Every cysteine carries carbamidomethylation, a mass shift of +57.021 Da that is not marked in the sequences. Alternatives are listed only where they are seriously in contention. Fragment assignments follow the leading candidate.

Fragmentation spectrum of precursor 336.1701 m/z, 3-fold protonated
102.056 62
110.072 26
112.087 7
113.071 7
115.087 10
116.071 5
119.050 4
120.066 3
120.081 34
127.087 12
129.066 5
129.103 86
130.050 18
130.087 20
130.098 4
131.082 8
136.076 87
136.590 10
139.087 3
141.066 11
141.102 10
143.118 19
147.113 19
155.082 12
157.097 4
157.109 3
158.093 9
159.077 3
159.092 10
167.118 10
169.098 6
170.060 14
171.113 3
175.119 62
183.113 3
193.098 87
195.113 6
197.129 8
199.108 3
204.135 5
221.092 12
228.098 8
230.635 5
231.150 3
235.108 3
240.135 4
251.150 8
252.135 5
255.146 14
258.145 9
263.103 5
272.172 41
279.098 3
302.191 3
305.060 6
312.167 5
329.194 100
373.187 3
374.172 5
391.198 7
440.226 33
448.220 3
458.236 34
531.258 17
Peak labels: 175.119 y1 +R | 272.172 y2 +P | 136.590 y2²⁺ | 329.194 y3 +G | 458.236 y4 +E | 391.198 b3 +KFD | 448.220 b4 +G | 157.109 y1-H2O | 158.093 y1-NH3 | 255.146 y2-NH3 | 312.167 y3-NH3 | 440.226 y4-H2O | 373.187 b3-H2O | 374.172 b3-NH3 | 531.258 b5-H2O | 102.056 imm E | 112.087 imm R-NH3 | 120.081 imm F
Best candidate: KFDGTEGPR
How sure: 0.99
Monoisotopic mass: 1005.4880 Da; Precursor mass error: +0.5 ppm; Cleavages seen: 6 of 8; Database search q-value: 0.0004; Precursor neutral mass: 1005.488 Da

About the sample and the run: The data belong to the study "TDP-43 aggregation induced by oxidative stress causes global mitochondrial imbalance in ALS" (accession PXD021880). The sample was taken from Mus musculus. Digestion enzyme: trypsin. The mass spectrometer was Q Exactive HF. These are deconvoluted peaks, so an ion of higher charge, the precursor included, can appear at its 1+ m/z.